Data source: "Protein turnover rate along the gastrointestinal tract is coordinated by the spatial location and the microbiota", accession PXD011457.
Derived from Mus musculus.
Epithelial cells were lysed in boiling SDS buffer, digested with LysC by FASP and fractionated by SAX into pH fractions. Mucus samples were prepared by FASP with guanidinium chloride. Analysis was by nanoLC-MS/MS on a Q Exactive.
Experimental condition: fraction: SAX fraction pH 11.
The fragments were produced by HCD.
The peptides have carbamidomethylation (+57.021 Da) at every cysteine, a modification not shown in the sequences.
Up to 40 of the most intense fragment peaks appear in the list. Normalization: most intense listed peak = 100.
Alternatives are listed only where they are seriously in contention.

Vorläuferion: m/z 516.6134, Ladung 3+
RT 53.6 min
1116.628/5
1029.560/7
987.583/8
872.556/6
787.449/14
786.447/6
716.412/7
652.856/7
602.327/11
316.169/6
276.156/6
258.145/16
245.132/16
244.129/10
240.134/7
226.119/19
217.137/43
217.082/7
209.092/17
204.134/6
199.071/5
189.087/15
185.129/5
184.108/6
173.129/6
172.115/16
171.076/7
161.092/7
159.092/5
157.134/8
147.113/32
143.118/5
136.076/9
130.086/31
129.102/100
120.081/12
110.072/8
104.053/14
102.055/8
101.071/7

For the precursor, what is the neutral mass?
Result 1546.818 Da; calc: (m/z − 1.00728) × 3.

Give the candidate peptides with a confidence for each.
1) DKTSEDTIRLIEK 99%

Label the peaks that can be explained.
y(1)-H2O	129.10
y(1)	147.11
y(1)-NH3	130.09
b(2)-H2O	226.12
y(2)-H2O	258.15
y(10)(2+)	602.33
b(2)	244.13
imm E	102.06
y(8)	987.58
y(11)(2+)	652.86
y(2)	276.16
y(7)	872.56
y(9)	1116.63

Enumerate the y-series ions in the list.
y1, y2, y7, y8, y9, y10 and y11.

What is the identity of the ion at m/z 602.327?
The annotation at m/z 602.327 is y(10)(2+), which stands for the last 10 residues (SEDTIRLIEK), charge 2+.

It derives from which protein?
Ribosome-recycling factor, mitochondrial (Mrrf, Q9D6S7), residues 224 to 236.

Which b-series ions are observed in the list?
b2.